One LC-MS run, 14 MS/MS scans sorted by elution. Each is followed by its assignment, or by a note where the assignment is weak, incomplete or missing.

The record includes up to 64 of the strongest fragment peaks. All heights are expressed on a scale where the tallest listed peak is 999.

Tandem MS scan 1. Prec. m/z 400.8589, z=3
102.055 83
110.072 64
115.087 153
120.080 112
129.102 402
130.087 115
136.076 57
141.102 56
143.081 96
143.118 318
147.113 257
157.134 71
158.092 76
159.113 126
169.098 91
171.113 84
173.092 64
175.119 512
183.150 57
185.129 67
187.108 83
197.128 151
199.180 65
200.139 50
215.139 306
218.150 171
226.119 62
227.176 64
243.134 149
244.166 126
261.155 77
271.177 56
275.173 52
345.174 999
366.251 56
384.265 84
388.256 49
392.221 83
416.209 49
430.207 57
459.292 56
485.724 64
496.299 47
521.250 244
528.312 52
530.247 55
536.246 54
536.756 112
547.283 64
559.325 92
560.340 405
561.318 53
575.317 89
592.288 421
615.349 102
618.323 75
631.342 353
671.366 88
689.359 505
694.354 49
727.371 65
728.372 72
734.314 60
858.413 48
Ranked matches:
* AAAEMGC[+71.0371]HAIR (prob. 0.90)
Fragment matches: 102.055 imm(E) | 110.072 imm(H) | 115.087 a2 | 143.081 b2 | 158.092 y1-NH3 | 175.119 y1 | 271.177 y2-NH3 | 496.299 y4 | 727.371 y6 | 858.413 y7

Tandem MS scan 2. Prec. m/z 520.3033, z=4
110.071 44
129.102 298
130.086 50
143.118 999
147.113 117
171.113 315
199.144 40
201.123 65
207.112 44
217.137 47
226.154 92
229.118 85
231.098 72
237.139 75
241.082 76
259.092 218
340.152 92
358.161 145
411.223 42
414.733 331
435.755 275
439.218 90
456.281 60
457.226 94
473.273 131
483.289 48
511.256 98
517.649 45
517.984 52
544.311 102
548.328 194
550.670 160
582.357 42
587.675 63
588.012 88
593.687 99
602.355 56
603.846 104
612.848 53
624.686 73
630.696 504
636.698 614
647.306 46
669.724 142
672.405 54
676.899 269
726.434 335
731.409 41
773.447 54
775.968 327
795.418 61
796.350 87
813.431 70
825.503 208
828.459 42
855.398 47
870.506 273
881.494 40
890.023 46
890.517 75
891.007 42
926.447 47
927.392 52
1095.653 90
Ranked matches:
* AVEEVVVKEPKPTKAPASAK (prob. 0.99)
Fragment matches: 129.102 y1-H2O | 130.086 y1-NH3 | 143.118 a2 | 147.113 y1 | 171.113 b2 | 199.144 internal VV | 201.123 y2-NH3 | 226.154 internal PK | 229.118 internal VE | 231.098 internal EE-CO | 237.139 y5 2+ | 241.082 internal EE-H2O | 259.092 internal EE | 340.152 internal VEE-H2O | 358.161 internal VEE | 435.755 y9 2+ | 456.281 internal VVKE | 457.226 internal VEEV | 473.273 y5 | 517.649 y15 3+ | 517.984 y15 3+ 13C | 544.311 y6 | 548.328 y11 2+ | 550.670 y16 3+ | 593.687 y17 3+ | 603.846 y12-H2O 2+ | 612.848 y12 2+ | 636.698 y18 3+ | 669.724 y19 3+ | 672.405 y7 | 676.899 y13 2+ | 726.434 y14 2+ | 773.447 y8 | 775.968 y15 2+ | 825.503 y16 2+ | 870.506 y9 | 890.023 y17 2+ | 890.517 y17 2+ 13C | 1095.653 y11

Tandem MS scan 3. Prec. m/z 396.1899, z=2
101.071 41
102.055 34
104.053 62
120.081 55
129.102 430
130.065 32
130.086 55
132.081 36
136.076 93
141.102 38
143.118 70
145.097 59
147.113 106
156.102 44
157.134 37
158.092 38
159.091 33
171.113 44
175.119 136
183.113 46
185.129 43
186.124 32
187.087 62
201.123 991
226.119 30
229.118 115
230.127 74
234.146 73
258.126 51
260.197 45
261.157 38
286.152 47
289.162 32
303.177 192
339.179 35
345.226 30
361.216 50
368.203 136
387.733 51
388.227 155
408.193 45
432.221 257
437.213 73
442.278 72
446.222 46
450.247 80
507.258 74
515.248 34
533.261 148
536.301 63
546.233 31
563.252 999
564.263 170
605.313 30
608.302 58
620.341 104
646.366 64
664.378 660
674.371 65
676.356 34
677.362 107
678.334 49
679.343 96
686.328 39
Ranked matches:
* LDAMDAR (prob. 0.30)
Fragment matches: 104.053 imm(M) | 158.092 y1-NH3 | 175.119 y1 | 201.123 a2 | 229.118 b2 | 546.233 b5 | 563.252 y5

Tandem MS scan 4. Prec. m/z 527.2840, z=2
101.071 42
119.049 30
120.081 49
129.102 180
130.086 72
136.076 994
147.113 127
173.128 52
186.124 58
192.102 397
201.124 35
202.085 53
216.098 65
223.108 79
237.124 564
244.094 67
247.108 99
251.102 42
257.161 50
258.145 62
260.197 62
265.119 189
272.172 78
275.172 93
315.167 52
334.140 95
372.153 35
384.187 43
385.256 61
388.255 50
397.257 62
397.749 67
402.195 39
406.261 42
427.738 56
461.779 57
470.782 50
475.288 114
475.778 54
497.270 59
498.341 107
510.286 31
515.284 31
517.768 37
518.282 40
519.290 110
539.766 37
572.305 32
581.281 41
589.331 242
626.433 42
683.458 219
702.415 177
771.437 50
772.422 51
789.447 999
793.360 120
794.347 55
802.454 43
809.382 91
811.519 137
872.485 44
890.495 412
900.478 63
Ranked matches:
* YTSLNSLQK (prob. 0.99)
Fragment matches: 101.071 imm(Q) | 129.102 y1-H2O | 130.086 y1-NH3 | 136.076 imm(Y) | 147.113 y1 | 173.128 internal SL-CO | 201.124 internal SL | 237.124 a2 | 247.108 b2-H2O | 257.161 y2-H2O | 258.145 y2-NH3 | 265.119 b2 | 275.172 y2 | 315.167 internal SLN | 334.140 b3-H2O | 388.255 y3 | 402.195 internal SLNS | 475.288 y4 | 518.282 parent-H2O 2+ | 572.305 y5-NH3 | 589.331 y5 | 702.415 y6 | 771.437 y7-H2O | 772.422 y7-NH3 | 789.447 y7 | 872.485 y8-H2O | 890.495 y8

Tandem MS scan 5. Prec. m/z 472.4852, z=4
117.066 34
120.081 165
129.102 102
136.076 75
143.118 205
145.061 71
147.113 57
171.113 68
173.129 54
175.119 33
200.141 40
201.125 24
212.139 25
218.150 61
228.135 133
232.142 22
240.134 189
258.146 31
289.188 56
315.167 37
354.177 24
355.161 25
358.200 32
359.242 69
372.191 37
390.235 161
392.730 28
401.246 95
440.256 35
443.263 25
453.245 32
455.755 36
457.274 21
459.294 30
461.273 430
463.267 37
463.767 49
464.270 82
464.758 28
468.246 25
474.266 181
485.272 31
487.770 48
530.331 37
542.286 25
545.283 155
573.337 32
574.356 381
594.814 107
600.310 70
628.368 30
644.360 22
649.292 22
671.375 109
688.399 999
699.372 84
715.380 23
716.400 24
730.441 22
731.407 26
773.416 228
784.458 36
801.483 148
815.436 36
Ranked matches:
* FDNKYGC[+71.0371]KESAVDAIR (prob. 0.90)
Fragment matches: 120.081 imm(F) | 136.076 imm(Y) | 175.119 y1 | 359.242 y3 | 474.266 y4 | 573.337 y5 | 731.407 y7
Apparently also in the isolation window: GSINLATAAK, 2+, precursor 473.27. Ions: 145.061 b2 | 147.113 y1 | 218.150 y2 | 258.146 b3 | 289.188 y3 | 372.191 b4 | 390.235 y4 | 461.273 y5 | 485.272 b5 | 574.356 y6 | 688.399 y7 | 801.483 y8

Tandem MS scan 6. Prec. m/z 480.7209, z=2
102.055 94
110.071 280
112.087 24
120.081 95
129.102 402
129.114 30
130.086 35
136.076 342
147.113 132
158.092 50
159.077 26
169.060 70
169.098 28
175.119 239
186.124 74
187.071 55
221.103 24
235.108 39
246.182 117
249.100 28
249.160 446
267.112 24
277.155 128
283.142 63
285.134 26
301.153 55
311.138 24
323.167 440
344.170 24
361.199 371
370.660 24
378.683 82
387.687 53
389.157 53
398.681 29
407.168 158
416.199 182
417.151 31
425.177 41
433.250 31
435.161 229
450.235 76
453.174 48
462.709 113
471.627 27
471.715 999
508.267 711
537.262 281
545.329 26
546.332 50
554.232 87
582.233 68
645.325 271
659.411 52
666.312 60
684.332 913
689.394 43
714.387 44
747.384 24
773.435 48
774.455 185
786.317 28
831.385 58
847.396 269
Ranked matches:
* EGEHFWR (prob. 0.99)
Fragment matches: 102.055 a1 | 110.071 imm(H) | 112.087 imm(R-NH3) | 120.081 imm(F) | 129.114 imm(R) | 158.092 y1-NH3 | 159.077 a2 | 169.060 b2-H2O | 175.119 y1 | 187.071 b2 | 285.134 internal HF | 323.167 y4 2+ | 344.170 y2-NH3 | 361.199 y2 | 378.683 y5-H2O 2+ | 387.687 y5 2+ | 416.199 y6 2+ | 425.177 a4 | 435.161 b4-H2O | 453.174 b4 | 471.715 parent-H2O 2+ | 508.267 y3 | 582.233 b5-H2O | 645.325 y4 | 786.317 b6 | 831.385 y6

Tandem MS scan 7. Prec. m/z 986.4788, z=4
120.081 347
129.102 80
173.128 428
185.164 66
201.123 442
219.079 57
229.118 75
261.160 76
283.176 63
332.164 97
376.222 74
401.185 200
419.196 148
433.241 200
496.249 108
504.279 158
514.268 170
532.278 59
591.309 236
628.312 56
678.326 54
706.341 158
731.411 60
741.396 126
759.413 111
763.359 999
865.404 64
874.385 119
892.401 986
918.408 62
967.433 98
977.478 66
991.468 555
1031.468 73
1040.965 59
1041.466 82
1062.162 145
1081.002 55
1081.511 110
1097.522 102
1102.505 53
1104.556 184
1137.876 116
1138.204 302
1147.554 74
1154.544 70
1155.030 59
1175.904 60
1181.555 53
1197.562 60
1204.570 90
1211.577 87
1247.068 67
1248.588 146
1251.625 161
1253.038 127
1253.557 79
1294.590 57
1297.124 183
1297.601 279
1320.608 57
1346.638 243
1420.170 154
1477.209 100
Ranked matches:
* TVMSIGGLPGKLSDC[+71.0371]SEQDATKC[+71.0371]EVFLVEGDSAGGTAK (prob. 0.90)
Fragment matches: 120.081 imm(F) | 129.102 y1-H2O | 173.128 a2 | 201.123 b2 | 219.079 internal MS | 229.118 internal EV | 261.160 internal FL | 283.176 internal PGK | 332.164 b3 | 376.222 y4 | 401.185 b4-H2O | 419.196 b4 | 433.241 y5 | 504.279 y6 | 514.268 b5-H2O | 532.278 b5 | 591.309 y7 | 628.312 y18 3+ | 706.341 y8 | 731.411 a8 | 741.396 b8-H2O | 759.413 b8 | 763.359 y9 | 865.404 b17-NH3 2+ | 874.385 y10-H2O | 892.401 y10 | 977.478 y19 2+ | 991.468 y11 | 1062.162 y30 3+ | 1081.511 b21 2+ | 1104.556 y12 | 1137.876 y33 3+ | 1138.204 y33 3+ 13C | 1154.544 y22-H2O 2+ | 1155.030 y22-NH3 2+ | 1204.570 y35 3+ | 1251.625 y13 | 1346.638 b25 2+ | 1420.170 b26 2+

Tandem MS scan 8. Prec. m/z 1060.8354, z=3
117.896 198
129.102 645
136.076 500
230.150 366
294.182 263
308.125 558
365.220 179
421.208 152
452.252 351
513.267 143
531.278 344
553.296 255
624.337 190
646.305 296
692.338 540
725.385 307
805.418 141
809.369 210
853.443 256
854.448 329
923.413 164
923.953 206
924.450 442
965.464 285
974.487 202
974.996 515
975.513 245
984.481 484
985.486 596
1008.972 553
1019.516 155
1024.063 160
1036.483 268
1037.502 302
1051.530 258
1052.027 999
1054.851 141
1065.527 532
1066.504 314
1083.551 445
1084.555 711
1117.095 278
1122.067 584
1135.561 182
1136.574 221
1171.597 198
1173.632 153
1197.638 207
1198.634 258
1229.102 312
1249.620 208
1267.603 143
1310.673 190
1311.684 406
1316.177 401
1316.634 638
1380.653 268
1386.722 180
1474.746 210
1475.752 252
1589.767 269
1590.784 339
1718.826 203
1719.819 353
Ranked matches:
* SGYLEC[+71.0371]DVLLSGADYHHTETLLPEQYR (prob. 0.90)
Fragment matches: 136.076 imm(Y) | 308.125 b3 | 421.208 b4 | 692.338 y5 | 805.418 y6 | 965.464 y16 2+ | 1008.972 y17 2+ | 1054.851 parent-H2O 3+ | 1065.527 y18 2+ | 1122.067 y19 2+ | 1171.597 y20 2+ | 1229.102 y21 2+ | 1249.620 y10 | 1380.653 y23 2+ | 1386.722 y11
Apparently also in the isolation window: ATTKEDYNIVMQTATSAFK, 2+, precursor 1060.03. Ions: 294.182 y2 | 365.220 y3 | 452.252 y4 | 531.278 b5 | 553.296 y5 | 624.337 y6 | 646.305 b6 | 725.385 y7 | 809.369 b7 | 853.443 y8 | 923.413 b8 | 984.481 y9 | 1083.551 y10 | 1135.561 b10 | 1310.673 y12

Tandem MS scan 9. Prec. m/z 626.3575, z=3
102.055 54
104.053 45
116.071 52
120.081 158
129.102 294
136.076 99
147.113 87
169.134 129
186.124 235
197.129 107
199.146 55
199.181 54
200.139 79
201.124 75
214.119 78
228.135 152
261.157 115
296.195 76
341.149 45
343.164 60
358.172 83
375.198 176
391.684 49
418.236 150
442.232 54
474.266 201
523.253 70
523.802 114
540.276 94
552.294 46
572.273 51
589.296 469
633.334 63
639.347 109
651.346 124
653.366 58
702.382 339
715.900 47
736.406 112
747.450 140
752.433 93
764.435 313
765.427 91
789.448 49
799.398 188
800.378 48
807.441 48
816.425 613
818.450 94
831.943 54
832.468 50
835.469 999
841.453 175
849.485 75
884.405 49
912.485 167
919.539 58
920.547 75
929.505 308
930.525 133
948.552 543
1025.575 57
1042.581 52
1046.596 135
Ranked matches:
* VPVPNGSLAILNLDVNNK (prob. 0.99)
Fragment matches: 129.102 y1-H2O | 147.113 y1 | 169.134 a2 | 186.124 internal VN-CO | 197.129 b2 | 200.139 internal LN-CO | 201.124 internal SL | 214.119 internal VN | 228.135 internal LN | 261.157 y2 | 296.195 b3 | 343.164 internal NLD | 358.172 y3-NH3 | 375.198 y3 | 442.232 internal NLDV | 474.266 y4 | 540.276 internal PNGSLA | 572.273 y5-NH3 | 589.296 y5 | 633.334 b7-H2O | 651.346 b7 | 702.382 y6 | 764.435 b8 | 799.398 y7-NH3 | 816.425 y7 | 818.450 b9-NH3 | 832.468 y16-NH3 2+ | 835.469 b9 | 912.485 y8-NH3 | 929.505 y8 | 948.552 b10 | 1025.575 y9-NH3 | 1042.581 y9

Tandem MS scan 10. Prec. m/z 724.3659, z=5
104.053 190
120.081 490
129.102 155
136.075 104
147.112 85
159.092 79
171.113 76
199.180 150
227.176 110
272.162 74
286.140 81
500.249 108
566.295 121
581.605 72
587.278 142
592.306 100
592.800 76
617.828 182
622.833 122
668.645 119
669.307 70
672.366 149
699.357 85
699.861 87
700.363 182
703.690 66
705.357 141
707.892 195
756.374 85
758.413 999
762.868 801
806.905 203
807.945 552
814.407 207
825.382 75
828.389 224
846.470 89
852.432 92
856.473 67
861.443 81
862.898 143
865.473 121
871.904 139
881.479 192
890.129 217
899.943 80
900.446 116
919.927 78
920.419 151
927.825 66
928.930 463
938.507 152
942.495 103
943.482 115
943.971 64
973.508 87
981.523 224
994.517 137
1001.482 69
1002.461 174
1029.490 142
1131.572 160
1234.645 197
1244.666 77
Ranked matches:
* RDLDSINKPGSPEDMSNFVTAVIHEGSFDKLAK (prob. 0.99)
Fragment matches: 104.053 imm(M) | 120.081 imm(F) | 129.102 y1-H2O | 147.112 y1 | 171.113 internal AV | 272.162 internal VTA | 500.249 b4 | 566.295 y10 2+ | 581.605 b16 3+ | 587.278 b5 | 592.306 b11 2+ | 622.833 y11 2+ | 668.645 b18 3+ | 672.366 y12 2+ | 700.363 b6 | 705.357 b13 2+ | 707.892 y13 2+ | 758.413 y14 2+ | 762.868 b14 2+ | 807.945 y15 2+ | 814.407 b7 | 828.389 b15 2+ | 862.898 b16-H2O 2+ | 865.473 y8 | 871.904 b16 2+ | 881.479 y16 2+ | 919.927 b17-H2O 2+ | 920.419 b17-NH3 2+ | 928.930 b17 2+ | 938.507 y17 2+ | 942.495 b8 | 973.508 y18-NH3 2+ | 994.517 y9 | 1002.461 b18 2+ | 1131.572 y10 | 1244.666 y11

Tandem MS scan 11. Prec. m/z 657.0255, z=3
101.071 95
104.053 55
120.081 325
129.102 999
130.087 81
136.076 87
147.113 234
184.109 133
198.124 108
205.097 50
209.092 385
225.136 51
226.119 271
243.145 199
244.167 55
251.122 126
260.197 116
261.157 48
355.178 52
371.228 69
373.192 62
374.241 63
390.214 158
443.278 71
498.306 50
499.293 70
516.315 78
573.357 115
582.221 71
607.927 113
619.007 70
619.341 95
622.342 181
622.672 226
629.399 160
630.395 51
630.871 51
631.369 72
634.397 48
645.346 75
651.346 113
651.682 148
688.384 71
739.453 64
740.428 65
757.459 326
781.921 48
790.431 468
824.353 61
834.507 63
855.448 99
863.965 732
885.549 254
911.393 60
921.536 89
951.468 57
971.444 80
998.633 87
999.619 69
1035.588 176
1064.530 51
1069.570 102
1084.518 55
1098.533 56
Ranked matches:
* NKFGFDDFLKQIQQIK (prob. 0.99)
Fragment matches: 101.071 imm(Q) | 120.081 imm(F) | 129.102 y1-H2O | 130.087 y1-NH3 | 147.113 y1 | 205.097 internal FG | 225.136 b2-H2O | 226.119 b2-NH3 | 243.145 b2 | 260.197 y2 | 371.228 y3-NH3 | 373.192 b3-NH3 | 390.214 b3 | 443.278 y7 2+ | 498.306 y4-H2O | 499.293 y4-NH3 | 516.315 y4 | 573.357 y9 2+ | 619.007 y15 3+ | 619.341 y15 3+ 13C | 629.399 y5 | 630.871 y10 2+ | 631.369 y10 2+ 13C | 651.346 parent-NH3 3+ | 651.682 parent-NH3 3+ 13C | 688.384 y11 2+ | 740.428 y6-NH3 | 757.459 y6 | 781.921 y13-NH3 2+ | 790.431 y13 2+ | 824.353 b7 | 855.448 b14 2+ | 863.965 y14 2+ | 885.549 y7 | 998.633 y8 | 1084.518 b9

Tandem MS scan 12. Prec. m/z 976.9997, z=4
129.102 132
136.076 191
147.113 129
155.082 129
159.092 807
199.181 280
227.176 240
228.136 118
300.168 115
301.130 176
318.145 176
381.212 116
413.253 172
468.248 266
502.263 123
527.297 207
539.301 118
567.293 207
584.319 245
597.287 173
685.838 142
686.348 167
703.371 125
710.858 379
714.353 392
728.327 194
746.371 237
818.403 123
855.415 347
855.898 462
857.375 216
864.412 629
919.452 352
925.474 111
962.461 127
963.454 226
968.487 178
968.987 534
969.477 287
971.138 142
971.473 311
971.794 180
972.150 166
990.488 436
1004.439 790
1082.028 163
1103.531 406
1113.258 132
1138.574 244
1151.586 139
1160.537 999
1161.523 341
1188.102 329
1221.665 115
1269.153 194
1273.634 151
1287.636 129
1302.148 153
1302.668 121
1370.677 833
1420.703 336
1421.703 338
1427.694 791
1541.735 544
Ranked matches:
* GAIGQLTMAFANEWAGKGVNVNAIAPGYIATDNTEALR (prob. 0.60)
Fragment matches: 136.076 imm(Y) | 159.092 imm(W) | 686.348 y6-NH3 | 703.371 y6 | 710.858 y13 2+ | 746.371 y14 2+ | 818.403 y7 | 919.452 y8 | 990.488 b10 | 1420.703 y13 | 1421.703 y13 13C

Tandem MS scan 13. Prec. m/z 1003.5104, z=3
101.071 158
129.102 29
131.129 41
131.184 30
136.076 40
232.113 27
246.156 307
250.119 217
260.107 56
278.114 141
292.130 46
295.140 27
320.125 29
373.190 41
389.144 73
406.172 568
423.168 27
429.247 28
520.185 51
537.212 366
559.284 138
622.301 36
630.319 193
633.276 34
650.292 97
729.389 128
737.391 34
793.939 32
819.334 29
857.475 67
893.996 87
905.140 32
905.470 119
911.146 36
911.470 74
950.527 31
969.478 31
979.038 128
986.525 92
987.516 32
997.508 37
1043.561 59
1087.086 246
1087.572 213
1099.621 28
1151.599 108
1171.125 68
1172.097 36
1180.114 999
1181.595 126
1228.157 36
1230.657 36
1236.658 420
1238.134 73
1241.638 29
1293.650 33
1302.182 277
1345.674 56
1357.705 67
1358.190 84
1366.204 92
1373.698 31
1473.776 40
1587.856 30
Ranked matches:
* NYQMIGESEGISLIKDMIEKVAPTDAR (prob. 0.99)
Fragment matches: 101.071 imm(Q) | 136.076 imm(Y) | 246.156 y2 | 250.119 a2 | 260.107 b2-H2O | 278.114 b2 | 292.130 internal YQ | 373.190 internal QMI | 389.144 b3-NH3 | 406.172 b3 | 423.168 internal YQM | 429.247 y8 2+ | 520.185 b4-NH3 | 537.212 b4 | 559.284 y5 | 622.301 a5 | 630.319 y6 | 633.276 b5-NH3 | 650.292 b5 | 729.389 y7 | 737.391 y13 2+ | 793.939 y14 2+ | 819.334 b7-NH3 | 857.475 y8 | 893.996 y16 2+ | 950.527 y17 2+ | 979.038 y18 2+ | 986.525 y9 | 997.508 parent-H2O 3+ | 1043.561 y19 2+ | 1087.086 y20 2+ | 1099.621 y10 | 1151.599 y21 2+ | 1171.125 y22-H2O 2+ | 1180.114 y22 2+ | 1181.595 b21-NH3 2+ | 1228.157 y23-NH3 2+ | 1230.657 y11 | 1236.658 y23 2+ | 1293.650 y24-NH3 2+ | 1302.182 y24 2+ | 1345.674 y12 | 1357.705 y25-NH3 2+ | 1366.204 y25 2+ | 1473.776 y13

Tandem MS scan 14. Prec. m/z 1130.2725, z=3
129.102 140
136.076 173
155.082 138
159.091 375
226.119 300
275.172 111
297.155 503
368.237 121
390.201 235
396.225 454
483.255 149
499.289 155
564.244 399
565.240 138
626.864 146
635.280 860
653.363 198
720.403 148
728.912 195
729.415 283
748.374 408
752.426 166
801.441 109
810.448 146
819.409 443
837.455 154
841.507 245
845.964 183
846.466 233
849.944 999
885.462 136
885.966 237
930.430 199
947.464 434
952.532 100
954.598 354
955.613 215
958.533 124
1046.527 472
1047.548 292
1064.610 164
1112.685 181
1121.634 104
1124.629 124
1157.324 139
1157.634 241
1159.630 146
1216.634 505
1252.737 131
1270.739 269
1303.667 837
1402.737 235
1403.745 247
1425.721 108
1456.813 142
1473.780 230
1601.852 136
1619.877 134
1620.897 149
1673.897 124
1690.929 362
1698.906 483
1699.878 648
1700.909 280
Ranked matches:
* VGGATLTKLLGTSAWYAPGAAVSGLVQAIAC[+71.0371]DQK (prob. 0.90)
Fragment matches: 129.102 a2 | 136.076 imm(Y) | 155.082 internal PG | 159.091 imm(W) | 226.119 internal APG | 275.172 y2 | 297.155 internal APGA | 390.201 y3 | 396.225 internal PGAAV | 483.255 internal PGAAVS | 499.289 b6 | 564.244 y4 | 626.864 b14-H2O 2+ | 635.280 y5 | 720.403 b15-NH3 2+ | 728.912 b15 2+ | 729.415 b15 2+ 13C | 748.374 y6 | 801.441 b16-H2O 2+ | 810.448 b16 2+ | 819.409 y7 | 837.455 b17-NH3 2+ | 841.507 b9 | 845.964 b17 2+ | 846.466 b17 2+ 13C | 849.944 y17 2+ | 885.462 y18 2+ | 885.966 b18-NH3 2+ | 930.430 y8-NH3 | 947.464 y8 | 954.598 b10 | 958.533 b20 2+ | 1046.527 y9 | 1112.685 b12 | 1159.630 y10 | 1216.634 y11 | 1252.737 b14-H2O | 1270.739 b14 | 1303.667 y12 | 1402.737 y13 | 1403.745 y13 13C | 1456.813 b15 | 1473.780 y14 | 1601.852 y16 | 1619.877 b16 | 1673.897 b17-NH3 | 1690.929 b17 | 1698.906 y17

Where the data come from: Species in the dataset: Cellulophaga lytica and Pseudosulfitobacter pseudonitzschiae. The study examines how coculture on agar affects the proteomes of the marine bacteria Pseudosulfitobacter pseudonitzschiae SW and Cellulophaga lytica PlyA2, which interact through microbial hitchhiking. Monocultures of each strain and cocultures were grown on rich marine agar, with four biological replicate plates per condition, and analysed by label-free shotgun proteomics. Sample details: material: cells from agar colonies; medium: RMAR agar (1.2% agar). Digest: trypsin. Run on Orbitrap Exploris 480, fragmented with HCD.